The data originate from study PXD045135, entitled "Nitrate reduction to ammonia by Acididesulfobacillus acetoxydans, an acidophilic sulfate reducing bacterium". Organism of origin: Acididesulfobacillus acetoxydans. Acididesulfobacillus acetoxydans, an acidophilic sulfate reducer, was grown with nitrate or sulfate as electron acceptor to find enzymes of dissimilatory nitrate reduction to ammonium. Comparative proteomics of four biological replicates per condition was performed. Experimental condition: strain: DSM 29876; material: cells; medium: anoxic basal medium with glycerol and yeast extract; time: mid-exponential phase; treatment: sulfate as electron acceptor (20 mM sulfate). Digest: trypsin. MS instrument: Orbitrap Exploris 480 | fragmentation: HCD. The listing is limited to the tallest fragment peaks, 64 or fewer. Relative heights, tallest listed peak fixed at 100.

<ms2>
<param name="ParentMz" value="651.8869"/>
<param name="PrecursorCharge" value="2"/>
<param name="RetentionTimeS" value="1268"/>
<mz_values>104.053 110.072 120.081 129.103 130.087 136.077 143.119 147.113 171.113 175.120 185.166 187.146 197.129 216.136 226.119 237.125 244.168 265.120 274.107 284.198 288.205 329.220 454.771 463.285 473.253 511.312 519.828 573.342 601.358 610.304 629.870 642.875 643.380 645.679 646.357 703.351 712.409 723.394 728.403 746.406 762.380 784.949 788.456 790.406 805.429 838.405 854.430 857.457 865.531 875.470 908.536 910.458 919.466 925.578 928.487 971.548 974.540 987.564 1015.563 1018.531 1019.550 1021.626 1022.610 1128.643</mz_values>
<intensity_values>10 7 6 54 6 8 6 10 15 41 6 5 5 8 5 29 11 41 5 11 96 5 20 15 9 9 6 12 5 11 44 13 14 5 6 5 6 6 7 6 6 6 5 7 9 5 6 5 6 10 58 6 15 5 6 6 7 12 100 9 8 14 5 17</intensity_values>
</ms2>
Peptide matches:
#1 TYLPVRGVEIR | high
PTMs: none | Error: +10.5 ppm | Explained intensity: 56% | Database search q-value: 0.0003 | From protein: Probable glycine dehydrogenase (decarboxylating) subunit 1 (gcvPA, A0A8S0WHQ8) | Stretches of unproven order: P4-R6, G7-E9
Fragment assignments: immonium Y at 136.077, y1 at 175.120, internal-PV at 197.129, a2 at 237.125, b2 at 265.120, y2 at 288.205, y8-NH3++ at 454.771, y8++ at 463.285, y9-NH3++ at 511.312, y9++ at 519.828, y5 at 573.342, y10++ at 601.358, p-H2O++ at 642.875, p-H2O++ isotope at 643.380, y8-NH3 at 908.536, a9 at 987.564, b9 at 1015.563, y9-NH3 at 1021.626, b10 at 1128.643
Apparently also in the isolation window: VAIVNGSGGGFVPK/2 at m/z 651.37, with y1 at 147.113, b2 at 171.113, y2 at 244.168, b3 at 284.198, y9 at 805.429, y10 at 919.466, y11 at 1018.531